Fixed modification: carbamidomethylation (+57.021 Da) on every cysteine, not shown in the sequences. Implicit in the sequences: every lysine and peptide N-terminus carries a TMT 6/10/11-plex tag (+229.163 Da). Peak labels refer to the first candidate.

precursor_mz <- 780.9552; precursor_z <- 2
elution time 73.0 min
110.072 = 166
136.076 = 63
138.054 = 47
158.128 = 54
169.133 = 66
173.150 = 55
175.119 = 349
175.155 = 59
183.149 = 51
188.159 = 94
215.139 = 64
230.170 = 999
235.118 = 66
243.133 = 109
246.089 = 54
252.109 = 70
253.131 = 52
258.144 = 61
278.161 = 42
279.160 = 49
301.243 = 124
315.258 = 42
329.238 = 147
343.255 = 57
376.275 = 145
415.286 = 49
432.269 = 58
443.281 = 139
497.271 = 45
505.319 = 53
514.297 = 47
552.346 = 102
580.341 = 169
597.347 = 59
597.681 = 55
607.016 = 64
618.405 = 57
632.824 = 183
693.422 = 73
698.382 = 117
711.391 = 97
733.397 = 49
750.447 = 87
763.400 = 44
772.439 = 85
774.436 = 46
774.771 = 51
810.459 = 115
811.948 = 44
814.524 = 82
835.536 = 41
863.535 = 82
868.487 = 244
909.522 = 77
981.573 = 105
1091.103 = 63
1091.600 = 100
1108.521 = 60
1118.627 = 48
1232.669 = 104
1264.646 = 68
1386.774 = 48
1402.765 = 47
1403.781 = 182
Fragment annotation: y1 +R at 175.119 | y4 +PIE at 514.297 | y6 +PS at 698.382 | y8 +GL at 868.487 | y9 +I at 981.573 | y10 +H at 1118.627 | y11 +N at 1232.669 | b1 +V at 329.238 | b2 +N at 443.281 | b3 +H at 580.341 | b4 +I at 693.422 | b5 +G at 750.447 | b6 +L at 863.535 | b6(2+) at 432.269 | y4-17 at 497.271 | a1 at 301.243 | a2 at 415.286 | a3 at 552.346 | a6 at 835.536 | prec-17(2+) at 772.439 | imm(H) at 110.072 | whole tag at 230.170
Assignment: VNHIGLPSPIER (secure, 99%)
Modifications: only the fixed ones
Monoisotopic mass: 1559.8987 Da
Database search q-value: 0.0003
Measured neutral mass: 1559.896 Da

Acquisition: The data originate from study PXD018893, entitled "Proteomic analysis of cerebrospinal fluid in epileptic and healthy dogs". Organism: Canis lupus familiaris. Experimental condition: material: cerebrospinal fluid. Enzyme: trypsin. MS instrument: Q Exactive Plus.